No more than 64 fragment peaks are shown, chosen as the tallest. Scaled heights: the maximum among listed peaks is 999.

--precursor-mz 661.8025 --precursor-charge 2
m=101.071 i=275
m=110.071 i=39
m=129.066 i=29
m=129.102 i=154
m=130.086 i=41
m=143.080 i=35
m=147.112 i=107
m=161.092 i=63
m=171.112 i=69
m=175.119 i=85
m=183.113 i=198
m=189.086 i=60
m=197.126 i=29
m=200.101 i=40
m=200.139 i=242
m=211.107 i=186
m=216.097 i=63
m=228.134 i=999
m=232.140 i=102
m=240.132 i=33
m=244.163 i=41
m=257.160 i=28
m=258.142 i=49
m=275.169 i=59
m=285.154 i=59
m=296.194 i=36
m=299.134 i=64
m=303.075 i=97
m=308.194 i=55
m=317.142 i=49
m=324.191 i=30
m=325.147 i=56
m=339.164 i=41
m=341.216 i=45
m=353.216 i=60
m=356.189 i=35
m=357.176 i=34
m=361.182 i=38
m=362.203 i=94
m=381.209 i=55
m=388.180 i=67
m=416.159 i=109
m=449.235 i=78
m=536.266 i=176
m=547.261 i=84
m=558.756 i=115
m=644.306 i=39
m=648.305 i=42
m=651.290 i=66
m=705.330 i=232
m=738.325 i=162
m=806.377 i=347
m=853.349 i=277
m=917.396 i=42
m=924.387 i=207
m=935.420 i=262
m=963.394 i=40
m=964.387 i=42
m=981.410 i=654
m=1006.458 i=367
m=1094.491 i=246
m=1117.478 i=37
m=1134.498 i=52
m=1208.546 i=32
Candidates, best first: {"TSQAETGTWEGR": "firm"}
Chemical formula: C54H83N17O22 | Precursor error: +0.4 ppm | Bond coverage: 10 of 11 | Order taken from the database: T1-S2
Assignments: [(1006.458, "y9"), (806.377, "y7"), (101.071, "Imm-Q"), (935.420, "y8"), (705.330, "y6"), (558.756, "y10-H2O^2"), (232.140, "y2"), (175.119, "y1"), (547.261, "y4"), (388.180, "b4"), (299.134, "b3-H2O"), (161.092, "a2"), (189.086, "b2"), (317.142, "b3"), (648.305, "y5"), (361.182, "y3"), (1117.478, "y10-NH3")]

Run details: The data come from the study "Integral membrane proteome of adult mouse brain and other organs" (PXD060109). Taxonomy: Mus musculus. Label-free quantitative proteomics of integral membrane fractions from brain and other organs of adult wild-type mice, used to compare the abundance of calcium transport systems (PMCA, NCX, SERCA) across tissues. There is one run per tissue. Recorded for this sample: genotype: wild type; material: spleen; extract: integral membrane fraction (carbonate-extracted); time: adult. The protease here was trypsin.